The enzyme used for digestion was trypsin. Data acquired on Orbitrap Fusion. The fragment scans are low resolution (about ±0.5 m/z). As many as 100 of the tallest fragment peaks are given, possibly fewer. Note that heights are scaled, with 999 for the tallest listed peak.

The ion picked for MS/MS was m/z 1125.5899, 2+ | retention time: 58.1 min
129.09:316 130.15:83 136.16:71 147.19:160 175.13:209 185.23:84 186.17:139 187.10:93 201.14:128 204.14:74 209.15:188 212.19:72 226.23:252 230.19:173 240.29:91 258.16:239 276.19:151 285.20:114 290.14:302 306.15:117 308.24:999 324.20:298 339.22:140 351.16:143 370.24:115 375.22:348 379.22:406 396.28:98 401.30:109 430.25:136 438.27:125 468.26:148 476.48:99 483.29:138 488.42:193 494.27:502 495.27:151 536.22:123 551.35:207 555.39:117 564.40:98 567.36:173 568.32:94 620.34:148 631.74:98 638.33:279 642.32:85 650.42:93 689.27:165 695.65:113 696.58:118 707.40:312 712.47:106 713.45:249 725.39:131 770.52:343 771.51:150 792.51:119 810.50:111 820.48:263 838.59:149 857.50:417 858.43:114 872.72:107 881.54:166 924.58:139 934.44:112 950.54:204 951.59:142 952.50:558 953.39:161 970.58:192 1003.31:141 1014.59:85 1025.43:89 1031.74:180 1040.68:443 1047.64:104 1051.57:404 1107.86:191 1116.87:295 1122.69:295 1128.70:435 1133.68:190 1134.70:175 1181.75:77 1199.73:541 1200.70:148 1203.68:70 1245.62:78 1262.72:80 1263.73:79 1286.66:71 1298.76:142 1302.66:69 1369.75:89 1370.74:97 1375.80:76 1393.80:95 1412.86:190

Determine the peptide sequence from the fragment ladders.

Neutral mass 2249.165 Da (precursor m/z 1125.5899, 2+).

y series from the C-terminal end, starting value H2O + H+ (19.018):
y1 147.19: +128.17 = K/Q
y2 276.19: +129.00 = E
y3 375.22: +99.03 = V
y4 488.42: +113.20 = L/I
y6 713.45: +225.03 = perhaps K/Q + P (order unknown)
y7 770.52: +57.07 = G
y8 857.50: +86.98 = S
y9 970.58: +113.08 = L/I
y11 1128.70: +158.12 = perhaps A + S, or G + T (order unknown)
y12 1199.73: +71.03 = A
y13 1298.76: +99.03 = V
y14 1412.86: +114.10 = N
Difference between MH+ and the last y ion: 837.31 = residues not identified by this step

From a start of one proton (1.007), the b ions read from the N-terminal end:
b(n) 308.24: +307.23 = perhaps C(+57.02) + F, or C(+57.02) + M(+15.99) (order unknown)
b(n) 379.22: +70.98 = A
b(n) 494.27: +115.05 = D
b(n) 551.35: +57.08 = G
b(n) 638.33: +86.98 = S
b(n) 725.39: +87.06 = S
b(n) 838.59: +113.20 = L/I
b(n) 952.50: +113.91 = N
b(n) 1051.57: +99.07 = V
b(n) 1122.69: +71.12 = A
b(n) 1393.80: +271.11 = perhaps D + R (order unknown)

That gives [307.23]ADGSSLNVA[158.12]LSG[225.03]LVE(K/Q); these steps do not settle the rest. Read L as L or I.

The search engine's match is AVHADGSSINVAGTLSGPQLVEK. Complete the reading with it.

307.23 Da is AVH, whose residues add up to 307.164.
158.12 Da is GT, whose residues add up to 158.069.
225.03 Da is PQ, whose residues add up to 225.111.
The peptide's calculated mass is 2249.165 Da.

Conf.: 99%
Assignments: 147.19 -> y(1); 276.19 -> y(2); 375.22 -> y(3); 488.42 -> y(4); 713.45 -> y(6); 770.52 -> y(7); 857.50 -> y(8); 970.58 -> y(9); 1128.70 -> y(11); 1199.73 -> y(12); 1298.76 -> y(13); 1412.86 -> y(14); 1040.68 -> y(21)++; 308.24 -> b(3); 379.22 -> b(4); 494.27 -> b(5); 551.35 -> b(6); 638.33 -> b(7); 725.39 -> b(8); 838.59 -> b(9); 952.50 -> b(10); 1051.57 -> b(11); 1122.69 -> b(12); 1393.80 -> b(15); 129.09 -> y(1)-H2O; 258.16 -> y(2)-H2O; 1181.75 -> y(12)-H2O; 290.14 -> b(3)-H2O; 620.34 -> b(7)-H2O; 820.48 -> b(9)-H2O; 934.44 -> b(10)-H2O; 1262.72 -> b(14)-H2O; 1375.80 -> b(15)-H2O; 810.50 -> a(9); 924.58 -> a(10); 1116.87 -> precursor-H2O++; 495.27 -> b(5) M+1; 771.51 -> y(7) M+1; 858.43 -> y(8) M+1; 953.39 -> b(10) M+1; 1200.70 -> y(12) M+1